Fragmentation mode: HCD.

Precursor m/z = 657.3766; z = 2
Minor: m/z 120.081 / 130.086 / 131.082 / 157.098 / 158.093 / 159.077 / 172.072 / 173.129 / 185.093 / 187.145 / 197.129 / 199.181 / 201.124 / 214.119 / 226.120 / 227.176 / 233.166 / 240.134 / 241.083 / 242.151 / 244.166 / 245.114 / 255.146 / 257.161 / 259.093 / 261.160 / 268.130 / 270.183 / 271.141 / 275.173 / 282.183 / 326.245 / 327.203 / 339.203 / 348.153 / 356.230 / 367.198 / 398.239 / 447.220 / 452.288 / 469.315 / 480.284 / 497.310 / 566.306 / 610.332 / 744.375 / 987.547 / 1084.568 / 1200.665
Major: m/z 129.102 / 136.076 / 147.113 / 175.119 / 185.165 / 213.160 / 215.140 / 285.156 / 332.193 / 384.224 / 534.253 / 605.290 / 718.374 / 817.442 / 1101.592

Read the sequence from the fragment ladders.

Neutral mass 1312.739 Da (precursor m/z 657.3766, 2+).

The y-ion series, read from the C-terminus, with a start of 19.018 (water plus a proton):
y1 147.113: +128.095 = K
y2 275.173: +128.060 = Q
y3 332.193: +57.020 = G
y4 447.220: +115.027 = D
y5 534.253: +87.033 = S
y6 605.290: +71.037 = A
y7 718.374: +113.084 = L/I
y8 817.442: +99.068 = V
y10 987.547: +170.105 = a gap that could be A + V, or G + L/I
y11 1101.592: +114.045 = N
y12 1200.665: +99.073 = V
Remaining mass between the last y ion and MH+: 113.08 = L/I

The b-ion series, read from the N-terminus, with a start of 1.007 (one proton):
b2 213.160: +212.153 = a gap that could be L/I + V
b3 327.203: +114.043 = N
b4 384.224: +57.021 = G
b5 497.310: +113.086 = L/I

Peptide match IVNGLVLASDGQK; calc. mass 1312.735 Da. The steps do not tell L from I, so the letters chosen there are not shown by the ladders.

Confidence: 99%
Matched peaks: 129.102 [y1-H2O+] | 130.086 [y1-NH3+] | 131.082 [internal AS-CO] | 147.113 [y1+] | 159.077 [internal AS] | 172.072 [internal NG] | 185.165 [a2+] | 213.160 [b2+] | 214.119 [internal VN] | 257.161 [y2-H2O+] | 270.183 [internal GLV] | 271.141 [internal VNG] | 275.173 [y2+] | 285.156 [internal NGL] | 326.245 [internal LVL] | 327.203 [b3+] | 332.193 [y3+] | 356.230 [a4+] | 367.198 [b4-NH3+] | 384.224 [b4+] | 447.220 [y4+] | 469.315 [a5+] | 480.284 [b5-NH3+] | 497.310 [b5+] | 534.253 [y5+] | 605.290 [y6+] | 718.374 [y7+] | 817.442 [y8+] | 987.547 [y10+] | 1084.568 [y11-NH3+] | 1101.592 [y11+] | 1200.665 [y12+]